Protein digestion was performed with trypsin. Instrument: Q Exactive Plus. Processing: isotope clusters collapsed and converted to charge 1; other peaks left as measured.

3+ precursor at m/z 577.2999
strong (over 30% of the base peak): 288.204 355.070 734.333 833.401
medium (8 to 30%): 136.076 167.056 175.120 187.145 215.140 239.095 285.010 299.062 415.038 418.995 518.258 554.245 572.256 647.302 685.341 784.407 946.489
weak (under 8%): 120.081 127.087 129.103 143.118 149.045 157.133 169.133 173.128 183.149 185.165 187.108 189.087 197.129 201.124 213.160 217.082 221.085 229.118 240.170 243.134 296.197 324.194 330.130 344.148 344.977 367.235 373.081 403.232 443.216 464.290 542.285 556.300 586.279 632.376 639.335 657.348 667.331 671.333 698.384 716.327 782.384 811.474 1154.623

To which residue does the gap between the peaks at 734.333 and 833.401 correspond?
Observed difference: 99.068. Matching residue: valine (V). Residue mass: 99.068.

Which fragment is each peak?
175.12 y1, 288.20 y2, 403.23 y3, 518.26 y4, 647.30 y5, 734.33 y6, 833.40 y7, 946.49 y8, 243.13 b2, 572.26 b5, 685.34 b6, 784.41 b7, 716.33 y6-H2O, 324.19 b3-H2O, 554.25 b5-H2O, 667.33 b6-H2O, 215.14 a2, 657.35 a6, 185.17 int(LV-CO), 187.11 int(VS), 189.09 int(SE-CO), 201.12 int(DI-CO), 213.16 int(LV), 217.08 int(SE), 229.12 int(DI), 330.13 int(VDD), 344.15 int(DDI), 443.22 int(LVDD)

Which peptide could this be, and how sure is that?
ELVDDIVLVSEDDIR
Certainty: confident, 99%